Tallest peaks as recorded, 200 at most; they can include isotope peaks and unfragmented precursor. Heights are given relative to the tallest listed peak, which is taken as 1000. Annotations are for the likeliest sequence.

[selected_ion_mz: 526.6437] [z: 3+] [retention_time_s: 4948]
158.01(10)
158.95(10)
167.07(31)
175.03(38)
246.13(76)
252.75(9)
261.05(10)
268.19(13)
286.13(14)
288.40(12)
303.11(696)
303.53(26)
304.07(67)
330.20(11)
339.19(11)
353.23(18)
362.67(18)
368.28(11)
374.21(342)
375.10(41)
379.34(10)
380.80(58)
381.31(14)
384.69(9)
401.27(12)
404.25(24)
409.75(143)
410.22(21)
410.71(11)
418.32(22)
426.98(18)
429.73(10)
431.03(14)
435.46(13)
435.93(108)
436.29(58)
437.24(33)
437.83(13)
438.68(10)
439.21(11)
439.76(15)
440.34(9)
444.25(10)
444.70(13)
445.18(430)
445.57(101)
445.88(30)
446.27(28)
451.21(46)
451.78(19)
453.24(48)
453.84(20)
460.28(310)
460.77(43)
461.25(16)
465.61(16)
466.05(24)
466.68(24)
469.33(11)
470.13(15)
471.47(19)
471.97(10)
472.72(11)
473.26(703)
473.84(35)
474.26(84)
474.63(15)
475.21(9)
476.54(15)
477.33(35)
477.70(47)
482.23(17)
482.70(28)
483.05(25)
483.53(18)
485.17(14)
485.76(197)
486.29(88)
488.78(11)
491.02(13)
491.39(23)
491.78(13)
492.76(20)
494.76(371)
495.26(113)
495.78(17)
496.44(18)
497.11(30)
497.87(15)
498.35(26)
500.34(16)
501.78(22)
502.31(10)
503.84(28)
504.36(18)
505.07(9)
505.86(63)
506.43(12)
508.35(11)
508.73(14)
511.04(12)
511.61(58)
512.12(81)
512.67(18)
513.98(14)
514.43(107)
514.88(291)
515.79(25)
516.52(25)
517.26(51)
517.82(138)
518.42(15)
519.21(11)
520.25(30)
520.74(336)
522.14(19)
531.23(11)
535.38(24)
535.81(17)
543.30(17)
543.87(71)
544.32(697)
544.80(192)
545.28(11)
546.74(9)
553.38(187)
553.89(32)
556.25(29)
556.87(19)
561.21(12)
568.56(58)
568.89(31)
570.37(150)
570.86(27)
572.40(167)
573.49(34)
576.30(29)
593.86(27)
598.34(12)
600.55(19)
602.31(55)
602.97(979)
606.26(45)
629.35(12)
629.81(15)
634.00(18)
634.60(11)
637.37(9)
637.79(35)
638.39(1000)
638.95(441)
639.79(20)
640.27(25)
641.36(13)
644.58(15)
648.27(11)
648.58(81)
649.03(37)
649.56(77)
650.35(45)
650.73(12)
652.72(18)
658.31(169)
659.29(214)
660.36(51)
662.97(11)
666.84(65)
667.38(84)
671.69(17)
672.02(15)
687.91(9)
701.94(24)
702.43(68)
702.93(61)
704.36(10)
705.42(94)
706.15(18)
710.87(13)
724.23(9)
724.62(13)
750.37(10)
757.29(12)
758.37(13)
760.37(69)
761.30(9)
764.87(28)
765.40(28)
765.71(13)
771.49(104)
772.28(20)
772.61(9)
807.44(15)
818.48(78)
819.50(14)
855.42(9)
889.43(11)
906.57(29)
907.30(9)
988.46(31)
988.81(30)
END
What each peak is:
* 638.39 = b_10++
* 602.97 = b_9++
* 473.26 = y_5
* 544.32 = b_8-H2O++
* 303.11 = y_3
* 494.76 = b_7-H2O++
* 374.21 = y_4
* 520.74 = precursor-H2O+++
* 460.28 = b_6++
* 659.29 = y_7
* 553.38 = b_8++
* 572.40 = y_6
* 409.75 = b_5++
* 705.42 = b_4
* 667.38 = b_11++
* 818.48 = b_5
* 246.13 = y_2
* 760.37 = y_8
* 660.36 = y_7 M+1
* 375.10 = y_4 M+1
* 175.03 = y_1
* 477.33 = a_2
* 573.49 = y_6 M+1
* 576.30 = b_3
* 418.32 = b_1
* 819.50 = b_5 M+1
* 761.30 = y_8 M+1
ID: (tmtpro)-LSAELTSVVAGAR
Reliability: high, 99%
Mods: a TMTpro tag on the N-terminus
Error: -1.0 ppm
Protein match: Peptidase (KY5_1093c, A0A291Q2Z9)
Residues: 22-34
Protein's organism: Streptomyces formicae
Precursor neutral mass: 1576.909 Da

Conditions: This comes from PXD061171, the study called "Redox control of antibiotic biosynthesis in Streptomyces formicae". Sample origin: Streptomyces formicae. Sample conditions: material: whole-cell biomass; medium: SFM agar; time: 5 days growth. Digestion enzyme: trypsin. Mass spectrometer: Orbitrap Eclipse. Fragmentation method: CID. Fragments were measured at unit resolution, so match them within 0.5 m/z.